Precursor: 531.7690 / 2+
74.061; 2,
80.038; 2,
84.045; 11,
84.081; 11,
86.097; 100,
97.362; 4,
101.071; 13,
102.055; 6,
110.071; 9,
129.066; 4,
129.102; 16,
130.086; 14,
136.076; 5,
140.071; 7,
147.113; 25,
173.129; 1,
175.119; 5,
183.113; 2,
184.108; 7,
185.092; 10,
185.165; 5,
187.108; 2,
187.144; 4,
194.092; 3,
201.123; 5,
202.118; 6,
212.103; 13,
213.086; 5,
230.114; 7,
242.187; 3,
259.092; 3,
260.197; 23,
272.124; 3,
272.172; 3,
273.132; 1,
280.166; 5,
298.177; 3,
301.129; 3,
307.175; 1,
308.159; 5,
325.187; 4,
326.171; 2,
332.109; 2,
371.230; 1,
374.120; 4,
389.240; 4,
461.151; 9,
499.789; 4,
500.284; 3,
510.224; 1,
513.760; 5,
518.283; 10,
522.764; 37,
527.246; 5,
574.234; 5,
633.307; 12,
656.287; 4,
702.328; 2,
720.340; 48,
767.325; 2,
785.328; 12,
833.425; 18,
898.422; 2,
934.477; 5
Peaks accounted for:
  86.097 Imm-L/I
  720.340 y6
  522.764 prec-H2O²⁺
  147.113 y1
  260.197 y2
  833.425 y7
  129.102 y1-H2O
  130.086 y1-NH3
  101.071 a1
  212.103 b2-H2O
  785.328 b7-H2O
  633.307 y5
  84.081 Imm-K-NH3
  84.045 Imm-E-H2O
  518.283 y4
  461.151 int. SDEE
  230.114 b2
  202.118 a2
  102.055 Imm-E
  201.123 int. IS
  934.477 y8
  527.246 b5-H2O
  213.086 b2-NH3
  374.120 int. DEE
  656.287 b6-H2O
  389.240 y3
  325.187 b3-H2O
  259.092 int. EE
  242.187 y2-H2O
  332.109 int. SDE
  183.113 int. IS-H2O
  74.061 Imm-T
  326.171 b3-NH3
  898.422 b8-H2O
  702.328 y6-H2O
  371.230 y3-H2O
  173.129 int. IS-CO
Matches:
1. QTISDEEIK	0.99
Chemical formula: C44H75N11O19
Theoretical neutral mass: 1061.5241 Da
Mass error: -0.6 ppm
Explained intensity: 80%
Bond coverage: 8 of 8
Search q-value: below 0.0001
From protein: HlyC/CorC family transporter (Pden_0723, A1AZZ1)
Protein positions: 174-182
Organism: Paracoccus denitrificans
Measured neutral mass: 1061.523 Da

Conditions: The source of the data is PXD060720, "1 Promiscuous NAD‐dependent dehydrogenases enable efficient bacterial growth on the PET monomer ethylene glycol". Sample source (organism): Paracoccus denitrificans SD1. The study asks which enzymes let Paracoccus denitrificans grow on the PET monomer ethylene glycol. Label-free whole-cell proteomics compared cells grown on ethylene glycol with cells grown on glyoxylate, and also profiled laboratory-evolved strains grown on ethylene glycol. Recorded for this sample: material: cells. Peptides were produced with trypsin as the protease. Instrument = Orbitrap Exploris 480; fragmentation = HCD.